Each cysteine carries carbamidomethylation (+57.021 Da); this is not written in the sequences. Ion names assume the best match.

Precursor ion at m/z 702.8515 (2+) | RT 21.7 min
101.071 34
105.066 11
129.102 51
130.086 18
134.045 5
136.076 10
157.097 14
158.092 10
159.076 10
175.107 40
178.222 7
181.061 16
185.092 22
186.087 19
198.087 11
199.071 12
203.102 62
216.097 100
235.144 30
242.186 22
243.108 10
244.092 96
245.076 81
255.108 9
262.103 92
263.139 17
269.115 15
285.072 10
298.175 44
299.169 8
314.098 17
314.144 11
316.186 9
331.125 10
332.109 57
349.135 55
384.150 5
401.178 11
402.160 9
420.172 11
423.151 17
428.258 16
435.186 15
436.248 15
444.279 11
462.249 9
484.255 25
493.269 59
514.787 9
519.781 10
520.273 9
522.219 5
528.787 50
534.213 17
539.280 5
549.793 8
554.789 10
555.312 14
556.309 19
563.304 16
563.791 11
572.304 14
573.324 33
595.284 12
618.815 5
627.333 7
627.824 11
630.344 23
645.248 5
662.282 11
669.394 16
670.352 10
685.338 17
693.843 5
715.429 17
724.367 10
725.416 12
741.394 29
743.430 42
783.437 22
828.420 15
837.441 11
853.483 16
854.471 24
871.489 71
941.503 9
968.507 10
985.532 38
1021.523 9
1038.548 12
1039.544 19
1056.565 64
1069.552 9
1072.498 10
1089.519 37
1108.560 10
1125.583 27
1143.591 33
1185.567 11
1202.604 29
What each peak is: 216.097 [int. SQ]; 244.092 [y2-H2O]; 262.103 [y2]; 245.076 [y2-NH3]; 871.489 [b8]; 1056.565 [b10]; 203.102 [b2]; 493.269 [b9 2+]; 332.109 [y3-NH3]; 349.135 [y3]; 528.787 [b10 2+]; 298.175 [b3-H2O]; 743.430 [b7]; 175.107 [a2]; 985.532 [b9]; 1089.519 [y10]; 101.071 [Imm-Q]; 573.324 [b5]; 1143.591 [b11]; 1202.604 [y11]; 1125.583 [b11-H2O]; 630.344 [b6]; 242.186 [int. LK]; 185.092 [b2-H2O]; 1039.544 [b10-NH3]; 186.087 [int. NA]; 534.213 [y5]; 715.429 [a7]; 853.483 [b8-H2O]; 563.304 [b11-H2O 2+]; 436.248 [b8 2+]; 555.312 [b5-H2O]; 572.304 [b11 2+]; 1038.548 [b10-H2O]; 725.416 [b7-H2O]; 563.791 [b11-NH3 2+]; 198.087 [int. SQ-H2O]; 401.178 [int. QNAS]; 444.279 [b4]; 420.172 [y4]; 314.144 [int. QNA]; 1185.567 [y11-NH3]; 627.824 [b12-NH3 2+]; 158.092 [int. NA-CO]; 519.781 [b10-H2O 2+]; 331.125 [y3-H2O]; 968.507 [b9-NH3]; 243.108 [int. QN]; 159.076 [int. AS]; 1072.498 [y10-NH3]; 402.160 [y4-H2O]; 520.273 [b10-NH3 2+]; 316.186 [b3]; 299.169 [int. GLQ]; 627.333 [b12-H2O 2+]; 693.843 [precursor-H2O 2+]; 134.045 [y1]; 645.248 [y6-NH3]
Assignment: TTLKEGLQNASQD (99%)
PTMs: none
Calculated monoisotopic mass: 1403.6892 Da
Precursor mass error: -0.6 ppm
Neutral mass: 1403.688 Da

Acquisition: Synthetic tryptic peptides representing human proteins were made in pools of about 1,000 peptides and measured by LC-MS/MS. Runs differ by peptide pool and by fragmentation method (HCD, CID, ETD, EThCD), to build a spectral library for deep-learning spectrum prediction. Sample conditions: run type: standard; material: synthetic tryptic peptide pool. Spectra were acquired by HCD fragmentation; the instrument was Orbitrap Fusion ETD. These are synthetic peptides, not a digest.